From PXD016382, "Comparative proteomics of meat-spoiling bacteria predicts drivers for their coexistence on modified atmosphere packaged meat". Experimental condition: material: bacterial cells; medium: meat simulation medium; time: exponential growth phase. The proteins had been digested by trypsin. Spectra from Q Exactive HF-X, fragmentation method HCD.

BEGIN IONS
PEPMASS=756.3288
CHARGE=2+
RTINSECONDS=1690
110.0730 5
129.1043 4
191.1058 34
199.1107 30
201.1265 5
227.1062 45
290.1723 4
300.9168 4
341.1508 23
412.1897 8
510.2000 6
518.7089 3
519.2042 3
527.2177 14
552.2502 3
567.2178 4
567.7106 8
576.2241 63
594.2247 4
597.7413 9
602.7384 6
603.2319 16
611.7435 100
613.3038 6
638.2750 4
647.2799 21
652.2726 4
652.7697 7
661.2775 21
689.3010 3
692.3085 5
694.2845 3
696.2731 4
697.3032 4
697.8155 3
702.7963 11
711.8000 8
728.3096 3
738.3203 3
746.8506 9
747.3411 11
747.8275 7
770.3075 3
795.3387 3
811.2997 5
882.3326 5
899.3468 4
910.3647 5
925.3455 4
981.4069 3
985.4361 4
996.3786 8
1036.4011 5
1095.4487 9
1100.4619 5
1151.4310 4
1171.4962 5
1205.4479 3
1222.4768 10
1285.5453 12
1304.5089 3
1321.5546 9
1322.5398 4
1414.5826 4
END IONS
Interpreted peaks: 191.11 = y2+, 290.17 = y3+, 613.30 = y6+, 985.44 = y9+, 1100.46 = y10+, 1171.50 = y11+, 1285.55 = y12+, 1414.58 = y13+, 227.11 = b2+, 341.15 = b3+, 412.19 = b4+, 527.22 = b5+, 770.31 = b7+, 899.35 = b8+, 1036.40 = b9+, 518.71 = b9++, 1151.43 = b10+, 576.22 = b10++, 1222.48 = b11+, 611.74 = b11++, 1321.55 = b12+, 661.28 = b12++, 711.80 = b13++, 882.33 = b8-NH3+, 567.22 = b10-H2O++, 567.71 = b10-NH3++, 1205.45 = b11-NH3+, 602.74 = b11-H2O++, 603.23 = b11-NH3++, 1304.51 = b12-NH3+, 652.27 = b12-H2O++, 652.77 = b12-NH3++, 702.80 = b13-H2O++, 199.11 = a2+, 201.13 = int. VT, 510.20 = int. NEEH, 110.07 = Imm-H
Proposed peptide: PENADNEEHDAVTA (confidence 0.99)
Calculated monoisotopic mass: 1510.6172 Da; Error: +17.1 ppm; Explained intensity: 78%; Cleavages seen: 12 of 13; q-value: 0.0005; Protein match: L-cystine uptake protein TcyP (tcyP, A0A1D2LA13); Protein positions: 447-460; Measured neutral mass: 1510.643 Da; Cleavage: one end was not made by the enzyme